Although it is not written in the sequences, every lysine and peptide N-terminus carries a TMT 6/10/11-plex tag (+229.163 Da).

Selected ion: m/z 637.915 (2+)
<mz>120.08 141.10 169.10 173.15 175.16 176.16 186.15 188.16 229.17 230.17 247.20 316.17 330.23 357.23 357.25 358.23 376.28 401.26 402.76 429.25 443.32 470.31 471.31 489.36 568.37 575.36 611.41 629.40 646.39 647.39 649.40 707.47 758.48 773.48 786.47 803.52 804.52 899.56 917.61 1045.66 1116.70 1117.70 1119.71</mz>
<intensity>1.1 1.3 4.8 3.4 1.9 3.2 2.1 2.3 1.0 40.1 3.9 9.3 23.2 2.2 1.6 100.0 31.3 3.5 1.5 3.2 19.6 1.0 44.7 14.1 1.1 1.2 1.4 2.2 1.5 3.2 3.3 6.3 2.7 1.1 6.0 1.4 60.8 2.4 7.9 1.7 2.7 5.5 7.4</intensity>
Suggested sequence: QIPAFIK [80%] or QLPAFLK [15%]
Measured neutral mass: 1273.815 Da
Annotated peaks (first sequence): 358.23 is b1; 804.52 is y5; 471.31 is b2; 230.17 is whole tag; 376.28 is y1; 330.23 is a1; 443.32 is a2; 489.36 is y2; 316.17 is int. PAF; 917.61 is y6; 707.47 is y4; 786.47 is b5; 169.10 is int. PA; 429.25 is int. IPAF; 758.48 is a5; 899.56 is b6; 629.40 is prec-NH3++; 402.76 is y5++; 141.10 is int. PA-CO; 568.37 is b3; 120.08 is imm(F)

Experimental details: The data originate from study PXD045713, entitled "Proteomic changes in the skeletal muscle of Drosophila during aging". The sample under study is from Drosophila melanogaster. The sample: run type: fraction series; strain: w1118; material: thorax (skeletal muscle), male; mixed conditions: age 1 week and 8 weeks; fraction: 11. Digestion enzyme: trypsin. The instrument in this experiment was Orbitrap Fusion; ions were fragmented by HCD.